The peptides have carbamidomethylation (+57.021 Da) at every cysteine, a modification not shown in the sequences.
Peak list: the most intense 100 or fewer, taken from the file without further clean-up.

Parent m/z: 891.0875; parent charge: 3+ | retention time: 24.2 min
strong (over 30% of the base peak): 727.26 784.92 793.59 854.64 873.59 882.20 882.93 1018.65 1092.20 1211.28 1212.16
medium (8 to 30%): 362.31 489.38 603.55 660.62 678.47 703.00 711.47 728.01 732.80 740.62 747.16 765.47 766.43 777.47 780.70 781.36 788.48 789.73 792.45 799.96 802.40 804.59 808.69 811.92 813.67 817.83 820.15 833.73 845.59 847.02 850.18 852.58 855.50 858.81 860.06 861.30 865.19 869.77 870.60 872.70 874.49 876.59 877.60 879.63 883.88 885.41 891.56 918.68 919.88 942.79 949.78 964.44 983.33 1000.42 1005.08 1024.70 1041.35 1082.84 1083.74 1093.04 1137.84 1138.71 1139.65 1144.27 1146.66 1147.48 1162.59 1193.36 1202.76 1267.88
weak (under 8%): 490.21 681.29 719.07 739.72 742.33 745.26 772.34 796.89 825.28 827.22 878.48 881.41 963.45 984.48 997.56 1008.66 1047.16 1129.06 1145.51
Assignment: HLEQQAQEFPQEFRDSPDVTNR 0.99
Modified residues: none; Formula: C114H171N35O40; Precursor mass error: -0.6 ppm; Intensity explained: 21%; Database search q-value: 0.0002; Protein match: Spectrin beta chain (SPTB, A0A3Q2HTV6); Protein's organism: Equus caballus; Precursor neutral mass: 2670.241 Da; Order taken from the database: A6-E8, F9-D15, S16-D18, V19-R22
Peak labels:
489.38	y4
788.48	y7
854.64	y14++
942.79	b15++
964.44	b8
1018.65	y17++
1082.84	y18++ or b18-H2O++
1092.20	b18++
1146.66	y19++
1211.28	y20++
1267.88	y21++

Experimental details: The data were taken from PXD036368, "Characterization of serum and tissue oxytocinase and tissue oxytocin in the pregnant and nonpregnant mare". The sample under study is from Equus caballus. The protein sample was treated with trypsin for digestion. Mass spectrometer used: Orbitrap Fusion. Fragments were measured at unit resolution, so match them within 0.5 m/z.